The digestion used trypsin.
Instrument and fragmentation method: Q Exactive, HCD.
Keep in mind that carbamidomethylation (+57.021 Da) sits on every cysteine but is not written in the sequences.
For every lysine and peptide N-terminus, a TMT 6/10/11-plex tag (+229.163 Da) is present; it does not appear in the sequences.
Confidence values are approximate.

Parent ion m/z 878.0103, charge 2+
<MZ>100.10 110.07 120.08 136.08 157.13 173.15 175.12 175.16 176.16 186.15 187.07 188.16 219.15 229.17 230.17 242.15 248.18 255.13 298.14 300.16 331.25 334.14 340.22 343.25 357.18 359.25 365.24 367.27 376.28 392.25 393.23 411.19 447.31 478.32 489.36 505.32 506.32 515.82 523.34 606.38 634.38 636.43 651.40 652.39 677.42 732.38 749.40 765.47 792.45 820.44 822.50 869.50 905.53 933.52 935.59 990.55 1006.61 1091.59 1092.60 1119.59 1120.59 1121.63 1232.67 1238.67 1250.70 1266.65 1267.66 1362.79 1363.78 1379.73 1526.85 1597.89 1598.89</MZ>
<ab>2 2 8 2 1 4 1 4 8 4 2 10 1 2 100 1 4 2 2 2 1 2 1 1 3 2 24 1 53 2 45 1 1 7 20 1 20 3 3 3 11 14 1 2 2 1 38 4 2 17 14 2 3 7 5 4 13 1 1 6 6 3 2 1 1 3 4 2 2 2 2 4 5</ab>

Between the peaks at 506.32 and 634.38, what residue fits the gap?
For a gap of 128.06, the match is glutamine (Q), with residue mass 128.06.

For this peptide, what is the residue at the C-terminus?
Residue: lysine (K).

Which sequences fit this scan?
YLQDALGEFIK - very strong, 99%

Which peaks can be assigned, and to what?
120.08 (imm F) | 136.08 (imm Y) | 187.07 (internal DA) | 230.17 (cleaved tag) | 242.15 (internal LQ) | 300.16 (internal DAL) | 334.14 (internal GEF) | 357.18 (internal LQD) | 359.25 (y1-17) | 365.24 (a1) | 376.28 (y1) | 393.23 (b1) | 478.32 (a2) | 489.36 (y2) | 506.32 (b2) | 606.38 (a3) | 634.38 (b3) | 636.43 (y3) | 732.38 (b4-17) | 749.40 (b4) | 765.47 (y4) | 792.45 (a5) | 820.44 (b5) | 822.50 (y5) | 869.50 (parent-17(2+)) | 905.53 (a6) | 933.52 (b6) | 935.59 (y6) | 990.55 (b7) | 1006.61 (y7) | 1091.59 (a8) | 1092.60 (a8 isotope) | 1119.59 (b8) | 1120.59 (b8 isotope) | 1232.67 (y9-17) | 1238.67 (a9) | 1266.65 (b9) | 1267.66 (b9 isotope) | 1362.79 (y10) | 1363.78 (y10 isotope) | 1379.73 (b10)

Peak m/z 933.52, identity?
m/z 933.52 corresponds to b6, i.e. the first 6 residues (YLQDAL), charge 1+.

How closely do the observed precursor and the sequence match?
Calculated m/z: 878.0083; error: +2.3 ppm.